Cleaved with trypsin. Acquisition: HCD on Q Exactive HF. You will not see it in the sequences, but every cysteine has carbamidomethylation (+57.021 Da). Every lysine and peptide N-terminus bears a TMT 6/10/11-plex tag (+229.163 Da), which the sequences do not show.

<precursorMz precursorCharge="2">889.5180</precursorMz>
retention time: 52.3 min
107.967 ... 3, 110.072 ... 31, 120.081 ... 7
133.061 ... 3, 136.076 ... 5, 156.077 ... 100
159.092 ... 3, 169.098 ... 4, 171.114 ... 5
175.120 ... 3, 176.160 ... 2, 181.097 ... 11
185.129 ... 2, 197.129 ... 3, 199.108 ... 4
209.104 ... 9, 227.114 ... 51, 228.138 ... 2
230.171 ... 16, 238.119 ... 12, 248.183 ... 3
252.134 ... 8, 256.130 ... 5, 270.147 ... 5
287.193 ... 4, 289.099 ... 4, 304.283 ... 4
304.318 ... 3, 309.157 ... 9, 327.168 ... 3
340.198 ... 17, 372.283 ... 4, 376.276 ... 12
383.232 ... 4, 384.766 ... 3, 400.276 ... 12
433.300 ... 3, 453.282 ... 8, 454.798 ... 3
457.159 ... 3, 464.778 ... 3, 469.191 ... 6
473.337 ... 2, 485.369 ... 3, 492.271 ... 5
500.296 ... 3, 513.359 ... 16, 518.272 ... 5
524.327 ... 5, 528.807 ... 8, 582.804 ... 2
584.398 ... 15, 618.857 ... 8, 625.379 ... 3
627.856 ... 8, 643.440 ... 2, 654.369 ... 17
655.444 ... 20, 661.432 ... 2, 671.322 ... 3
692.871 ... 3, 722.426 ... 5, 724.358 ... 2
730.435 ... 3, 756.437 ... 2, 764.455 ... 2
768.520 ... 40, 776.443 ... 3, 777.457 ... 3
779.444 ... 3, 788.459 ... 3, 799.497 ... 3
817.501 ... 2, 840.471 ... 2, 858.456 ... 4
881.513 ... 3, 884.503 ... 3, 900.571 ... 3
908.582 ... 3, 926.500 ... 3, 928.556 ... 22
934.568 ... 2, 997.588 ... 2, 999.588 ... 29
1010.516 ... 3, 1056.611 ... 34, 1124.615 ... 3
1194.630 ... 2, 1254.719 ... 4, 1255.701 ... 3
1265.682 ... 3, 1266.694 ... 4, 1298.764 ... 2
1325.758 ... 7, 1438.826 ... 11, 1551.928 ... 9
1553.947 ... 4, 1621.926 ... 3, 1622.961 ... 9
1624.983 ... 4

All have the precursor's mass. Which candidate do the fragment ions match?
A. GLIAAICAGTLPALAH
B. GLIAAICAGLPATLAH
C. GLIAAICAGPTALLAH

The answer is C.

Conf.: 99%
Ion assignments:
* 156.077 = y1
* 227.114 = y2
* 340.198 = y3
* 453.282 = y4
* 524.327 = y5
* 625.379 = y6
* 722.426 = y7
* 779.444 = y8
* 1010.516 = y10
* 1194.630 = y12
* 1265.682 = y13
* 287.193 = b1
* 400.276 = b2
* 513.359 = b3
* 584.398 = b4
* 655.444 = b5
* 768.520 = b6
* 928.556 = b7
* 999.588 = b8
* 1056.611 = b9
* 1254.719 = b11
* 1325.758 = b12
* 1438.826 = b13
* 1551.928 = b14
* 1622.961 = b15
* 209.104 = y2-H2O
* 372.283 = a2
* 485.369 = a3
* 171.114 = internal PT-CO
* 181.097 = internal PT-H2O
* 185.129 = internal IA
* 199.108 = internal PT
* 238.119 = internal GPT-H2O
* 252.134 = internal PTA-H2O
* 256.130 = internal GPT
* 270.147 = internal PTA
* 289.099 = internal CAG
* 327.168 = internal AGPT
* 383.232 = internal PTAL
* 110.072 = immonium H
* 230.171 = whole tag
* 1266.694 = y13 13C